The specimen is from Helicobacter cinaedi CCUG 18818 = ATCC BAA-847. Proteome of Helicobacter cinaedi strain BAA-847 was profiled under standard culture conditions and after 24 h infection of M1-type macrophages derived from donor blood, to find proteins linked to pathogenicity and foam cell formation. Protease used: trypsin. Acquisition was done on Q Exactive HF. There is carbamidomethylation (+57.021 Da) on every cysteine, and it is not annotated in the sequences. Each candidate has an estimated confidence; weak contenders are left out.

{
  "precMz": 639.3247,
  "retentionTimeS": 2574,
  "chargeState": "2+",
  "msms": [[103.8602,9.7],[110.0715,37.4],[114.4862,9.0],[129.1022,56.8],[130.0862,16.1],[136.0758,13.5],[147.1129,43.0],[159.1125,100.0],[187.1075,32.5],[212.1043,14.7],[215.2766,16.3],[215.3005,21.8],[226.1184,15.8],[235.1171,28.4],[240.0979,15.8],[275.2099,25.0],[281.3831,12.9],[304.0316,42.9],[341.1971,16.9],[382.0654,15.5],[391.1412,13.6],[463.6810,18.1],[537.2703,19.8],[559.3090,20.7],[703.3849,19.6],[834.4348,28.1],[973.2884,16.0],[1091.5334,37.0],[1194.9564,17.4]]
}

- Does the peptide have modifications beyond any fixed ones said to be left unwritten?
  No modification to report.

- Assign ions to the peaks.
  y1 (147.1129), y2 (275.2099), y6 (703.3849), y7 (834.4348), y9 (1091.5334), b2 (187.1075), y1-H2O (129.1022), y1-NH3 (130.0862), y9-H2O²⁺ (537.2703), a2 (159.1125)

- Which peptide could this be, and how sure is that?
  SVEQMEALDKK
Certainty: confident, 99%
Competing matches: nothing close